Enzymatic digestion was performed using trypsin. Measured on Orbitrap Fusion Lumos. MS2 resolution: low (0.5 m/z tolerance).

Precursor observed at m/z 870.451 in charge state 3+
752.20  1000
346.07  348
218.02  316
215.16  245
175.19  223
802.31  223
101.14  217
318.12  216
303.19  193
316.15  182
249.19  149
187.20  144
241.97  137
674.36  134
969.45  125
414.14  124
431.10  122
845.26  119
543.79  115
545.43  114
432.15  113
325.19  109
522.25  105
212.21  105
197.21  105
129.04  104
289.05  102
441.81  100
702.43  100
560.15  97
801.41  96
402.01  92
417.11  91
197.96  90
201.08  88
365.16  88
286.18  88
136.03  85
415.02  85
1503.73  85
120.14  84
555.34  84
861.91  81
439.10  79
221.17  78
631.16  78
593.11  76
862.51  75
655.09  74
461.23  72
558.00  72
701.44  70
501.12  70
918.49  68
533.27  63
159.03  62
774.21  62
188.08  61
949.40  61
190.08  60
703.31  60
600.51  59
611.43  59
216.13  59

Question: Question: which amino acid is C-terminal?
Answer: R = arginine.

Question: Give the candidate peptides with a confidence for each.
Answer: {"GC[+57.0215]QLTITFSVPNKDVFQELEKR": 0.99}

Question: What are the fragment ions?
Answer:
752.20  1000 y12^2
346.07  348 b3
218.02  316 b2
215.16  245 n/a
175.19  223 y1
802.31  223 y6
101.14  217 n/a
318.12  216 a3
303.19  193 y2
316.15  182 n/a
249.19  149 n/a
187.20  144 n/a
241.97  137 n/a
674.36  134 y5
969.45  125 y16^2
414.14  124 y3-18
431.10  122 a4
845.26  119 y14^2
543.79  115 n/a
545.43  114 y4
432.15  113 n/a
325.19  109 n/a
522.25  105 n/a
212.21  105 n/a
197.21  105 n/a
129.04  104 n/a
289.05  102 n/a
441.81  100 n/a
702.43  100 n/a
560.15  97 b5
801.41  96 y13^2
402.01  92 y6^2
417.11  91 n/a
197.96  90 n/a
201.08  88 n/a
365.16  88 n/a
286.18  88 y2-17
136.03  85 n/a
415.02  85 n/a
1503.73  85 n/a
120.14  84 immonium F
555.34  84 n/a
861.91  81 n/a
439.10  79 n/a
221.17  78 n/a
631.16  78 n/a
593.11  76 n/a
862.51  75 n/a
655.09  74 n/a
461.23  72 b8^2
558.00  72 n/a
701.44  70 n/a
501.12  70 n/a
918.49  68 y15^2
533.27  63 n/a
159.03  62 n/a
774.21  62 b7
188.08  61 n/a
949.40  61 y7
190.08  60 a2
703.31  60 n/a
600.51  59 n/a
611.43  59 n/a
216.13  59 n/a

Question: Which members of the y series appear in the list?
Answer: y1, y2, y4, y5, y6, y7, y12, y13, y14, y15 and y16.

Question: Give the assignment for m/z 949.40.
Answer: The annotation at m/z 949.40 is y7, which stands for the last 7 residues (FQELEKR), charge 1+.